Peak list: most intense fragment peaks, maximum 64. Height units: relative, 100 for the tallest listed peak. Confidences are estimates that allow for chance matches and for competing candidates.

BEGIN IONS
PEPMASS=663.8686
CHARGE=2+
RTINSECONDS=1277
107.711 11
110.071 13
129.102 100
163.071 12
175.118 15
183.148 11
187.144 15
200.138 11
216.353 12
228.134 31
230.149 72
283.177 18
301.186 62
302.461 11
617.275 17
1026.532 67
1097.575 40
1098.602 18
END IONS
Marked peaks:
* 163.071 = y(2)
* 617.275 = y(6)
* 1026.532 = y(10)
* 1097.575 = y(11)
* 230.149 = b(2)
* 301.186 = b(3)
* 283.177 = b(3)-H2O
* 200.138 = int KA
Sequence: TKAPLAKPEEVGS (90%)
Molecular formula: C58H99N15O20; Precursor error: +2.7 ppm; Intensity explained: 56%; Bonds covered: 4 of 12; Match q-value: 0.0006; Stretches of unproven order: T1-K2, P4-K7, P8-V11, G12-S13

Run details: The biological source of the sample is Nasonia vitripennis. The proteins were cleaved with trypsin. Which instrument? Q Exactive HF.